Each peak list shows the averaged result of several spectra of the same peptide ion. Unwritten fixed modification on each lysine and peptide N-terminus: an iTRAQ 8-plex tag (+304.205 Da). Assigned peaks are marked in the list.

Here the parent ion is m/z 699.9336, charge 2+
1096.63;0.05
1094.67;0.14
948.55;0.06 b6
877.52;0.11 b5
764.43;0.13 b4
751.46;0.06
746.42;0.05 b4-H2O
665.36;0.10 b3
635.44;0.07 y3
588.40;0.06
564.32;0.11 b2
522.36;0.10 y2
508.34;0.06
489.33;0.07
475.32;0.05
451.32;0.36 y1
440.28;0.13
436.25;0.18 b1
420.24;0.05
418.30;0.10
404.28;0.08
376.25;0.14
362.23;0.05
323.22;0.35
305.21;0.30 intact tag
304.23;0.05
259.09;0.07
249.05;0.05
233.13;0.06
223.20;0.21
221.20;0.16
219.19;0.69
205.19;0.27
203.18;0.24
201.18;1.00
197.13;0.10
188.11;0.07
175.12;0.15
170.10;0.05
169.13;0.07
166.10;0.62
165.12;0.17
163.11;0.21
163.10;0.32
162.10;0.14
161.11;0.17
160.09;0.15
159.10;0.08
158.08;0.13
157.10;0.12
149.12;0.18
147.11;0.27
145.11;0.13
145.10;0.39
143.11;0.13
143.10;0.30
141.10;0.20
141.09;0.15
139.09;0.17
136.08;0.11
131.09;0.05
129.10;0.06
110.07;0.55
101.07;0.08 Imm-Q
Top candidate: MQTVLAK - 90%
Mods: only the fixed ones
Calculated mass: 1397.8526 Da
Matched intensity: 15%

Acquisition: In terms of species, the sample is from Escherichia coli. The spectra were recorded with HCD fragmentation.